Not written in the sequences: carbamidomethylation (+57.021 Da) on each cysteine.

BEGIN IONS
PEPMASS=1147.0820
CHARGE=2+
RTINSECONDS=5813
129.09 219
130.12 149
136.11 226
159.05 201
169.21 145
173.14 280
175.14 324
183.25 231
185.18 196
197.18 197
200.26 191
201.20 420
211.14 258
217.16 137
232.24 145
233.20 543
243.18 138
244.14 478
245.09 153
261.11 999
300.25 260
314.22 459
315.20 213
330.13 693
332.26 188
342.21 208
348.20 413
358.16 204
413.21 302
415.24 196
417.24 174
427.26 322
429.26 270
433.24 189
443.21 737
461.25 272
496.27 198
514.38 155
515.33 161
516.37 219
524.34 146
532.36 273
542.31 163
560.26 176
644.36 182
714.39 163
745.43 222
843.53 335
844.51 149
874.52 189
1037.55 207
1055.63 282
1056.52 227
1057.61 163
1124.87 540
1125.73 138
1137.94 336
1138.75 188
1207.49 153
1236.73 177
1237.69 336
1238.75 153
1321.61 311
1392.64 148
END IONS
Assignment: M(ox)LSIVPLMAGGGLYETGAGGSAPK - 0.99
PTMs: oxidation on M1 | Molecular formula: C100H165N25O32S2 | Monoisotopic mass: 2292.1494 Da | Error: +0.0 ppm | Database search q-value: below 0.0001 | Protein: Isocitrate dehydrogenase [NADP] (MSMEG_1654, A0QSZ3) | Residues: 568-591 | Taxon: Mycolicibacterium smegmatis | Stretches of unproven order: M1-L2, P6-M8, G12-L13, G17-A18, G19-S21, P23-K24
Annotated peaks: 244.14 is y2, 315.20 is y3, 516.37 is y6, 644.36 is y8, 745.43 is y9, 874.52 is y10, 1037.55 is y11, 1207.49 is y13, 1321.61 is y15, 1392.64 is y16, 261.11 is b2, 348.20 is b3, 461.25 is b4, 560.26 is b5, 129.09 is y1-H2O, 243.18 is b2-H2O, 330.13 is b3-H2O, 443.21 is b4-H2O, 542.31 is b5-H2O, 233.20 is a2, 433.24 is a4, 532.36 is a5, 1137.94 is p-H2O 2+, 136.11 is imm(Y)

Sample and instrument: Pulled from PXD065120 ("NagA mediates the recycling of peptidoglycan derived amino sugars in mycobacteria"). Sample from Mycolicibacterium smegmatis. Conditions of this sample: material: whole cells; medium: Middlebrook 7H9; time: mid-exponential phase (OD600 0.8); genotype: nagA deletion mutant. Digestion enzyme: trypsin. Acquired on Orbitrap Fusion. Fragment tolerance: 0.5 m/z.